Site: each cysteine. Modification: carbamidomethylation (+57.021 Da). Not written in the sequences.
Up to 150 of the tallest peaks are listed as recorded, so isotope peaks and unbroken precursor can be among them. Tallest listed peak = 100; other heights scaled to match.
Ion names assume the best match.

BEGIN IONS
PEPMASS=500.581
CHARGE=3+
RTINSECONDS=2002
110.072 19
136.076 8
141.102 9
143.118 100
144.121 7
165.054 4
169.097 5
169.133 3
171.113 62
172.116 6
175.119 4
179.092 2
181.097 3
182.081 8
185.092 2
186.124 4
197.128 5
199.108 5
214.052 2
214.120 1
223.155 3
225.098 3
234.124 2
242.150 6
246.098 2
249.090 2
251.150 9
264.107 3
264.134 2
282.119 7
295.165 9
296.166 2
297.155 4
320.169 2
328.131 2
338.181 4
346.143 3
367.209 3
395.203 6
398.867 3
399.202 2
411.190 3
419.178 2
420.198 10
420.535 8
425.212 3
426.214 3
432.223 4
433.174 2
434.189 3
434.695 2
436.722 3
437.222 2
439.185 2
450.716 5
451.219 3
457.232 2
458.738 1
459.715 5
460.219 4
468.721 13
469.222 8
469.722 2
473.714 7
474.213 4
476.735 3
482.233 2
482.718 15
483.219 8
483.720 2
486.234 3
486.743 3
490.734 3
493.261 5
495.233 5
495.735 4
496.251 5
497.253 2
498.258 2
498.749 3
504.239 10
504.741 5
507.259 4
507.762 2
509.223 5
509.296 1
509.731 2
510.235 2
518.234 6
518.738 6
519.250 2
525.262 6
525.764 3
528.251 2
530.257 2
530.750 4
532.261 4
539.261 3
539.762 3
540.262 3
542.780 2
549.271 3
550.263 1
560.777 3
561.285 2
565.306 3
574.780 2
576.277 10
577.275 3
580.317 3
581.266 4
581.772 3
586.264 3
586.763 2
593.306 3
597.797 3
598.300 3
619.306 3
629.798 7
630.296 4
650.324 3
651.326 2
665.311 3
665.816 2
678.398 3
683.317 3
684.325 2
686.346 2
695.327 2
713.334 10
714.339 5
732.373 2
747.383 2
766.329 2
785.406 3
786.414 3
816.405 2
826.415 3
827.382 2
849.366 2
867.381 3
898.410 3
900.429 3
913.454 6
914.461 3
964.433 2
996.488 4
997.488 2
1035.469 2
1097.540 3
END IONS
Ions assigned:
143.118 a2+
171.113 b2+
110.072 H immonium
713.334 y6+
576.277 y5+
420.198 y11+++
295.165 y2+
251.150 int(LH)
141.102 int(AP-CO)
182.081 y1+
136.076 Y immonium
420.535 y11+++ M+1
144.121 a2+ M+1
282.119 int(HGS)
629.798 y11++
242.150 b3+
172.116 b2+ M+1
913.454 y8+
395.203 int(SLHG)
169.097 int(AP)
714.339 y6+ M+1
199.108 int(PT)
630.296 y11++ M+1
338.181 int(SLH)
530.750 y9++
432.223 y3+
581.266 y10++
996.488 y9-CH4SO+
914.461 y8+ M+1
223.155 int(LH-CO)
549.271 y10-CH4SO++
581.772 y10++ M+1
665.311 y12++
683.317 int(PTM(+15.99)SLH)
225.098 int(SH)
181.097 int(PT-H2O)
1097.540 y10-CH4SO+
598.300 y11-CH4SO++ M+1
346.143 int(PTM(+15.99))
597.797 y11-CH4SO++
498.749 y9-CH4SO++
264.107 int(HGS-H2O)
826.415 y7+
296.166 y2+ M+1
519.250 y4+
419.178 int(HGSH)
249.090 int(TM(+15.99))
665.816 y12++ M+1
695.327 y6-H2O+
997.488 y9-CH4SO+ M+1
320.169 int(SLH-H2O)
482.233 b10-H2O++
433.174 int(PTM(+15.99)S)
684.325 int(PTM(+15.99)SLH) M+1
328.131 int(PTM(+15.99)-H2O)
457.232 y8++
Peptide call: AVAPTM(+15.99)SLHGSHLY (prob. 99%)
PTMs: oxidation on M6; Calculated mass: 1498.7238 Da; Intensity explained: 57%; Bonds covered: 12 of 13; From protein: Transcription cofactor vestigial-like protein 4 (VGLL4, Q14135); Protein positions: 108-121; Protein's organism: Homo sapiens; Precursor neutral mass: 1498.721 Da; Residues whose order the peaks leave open: A1-V2

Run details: Material from Homo sapiens was analysed. Fragmented using HCD.